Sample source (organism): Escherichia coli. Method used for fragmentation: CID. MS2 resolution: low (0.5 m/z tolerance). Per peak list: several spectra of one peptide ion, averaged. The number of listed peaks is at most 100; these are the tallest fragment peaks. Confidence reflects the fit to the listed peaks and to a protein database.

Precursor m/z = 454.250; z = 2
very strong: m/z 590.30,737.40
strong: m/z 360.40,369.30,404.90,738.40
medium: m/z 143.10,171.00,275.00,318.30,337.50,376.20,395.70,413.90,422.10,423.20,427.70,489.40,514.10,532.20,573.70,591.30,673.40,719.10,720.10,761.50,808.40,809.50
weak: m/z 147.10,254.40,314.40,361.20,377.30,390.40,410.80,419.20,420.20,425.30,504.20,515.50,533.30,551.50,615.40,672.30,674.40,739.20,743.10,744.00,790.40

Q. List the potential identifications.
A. VAM[Oxidation]TLTGAK
Certainty: secure
Other contenders: none

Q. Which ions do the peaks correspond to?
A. [(147.10, "y(1)"), (275.00, "y(3)"), (376.20, "y(4)"), (489.40, "y(5)"), (590.30, "y(6)"), (737.40, "y(7)"), (369.30, "y(7)^2"), (808.40, "y(8)"), (404.90, "y(8)^2"), (171.00, "b(2)"), (318.30, "b(3)"), (419.20, "b(4)"), (532.20, "b(5)"), (761.50, "b(8)"), (360.40, "y(7)-18^2"), (790.40, "y(8)-18"), (395.70, "y(8)-18^2"), (514.10, "b(5)-18"), (615.40, "b(6)-18"), (672.30, "b(7)-18"), (143.10, "a(2)"), (377.30, "y(4) iso1"), (533.30, "b(5) iso1"), (591.30, "y(6) iso1"), (738.40, "y(7) iso1"), (809.50, "y(8) iso1")]

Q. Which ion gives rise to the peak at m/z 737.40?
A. Ion: y(7). m/z: 737.40. Corresponds to the last 7 residues (MTLTGAK), charge 1+.

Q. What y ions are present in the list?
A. y1, y3, y4, y5, y6, y7 and y8.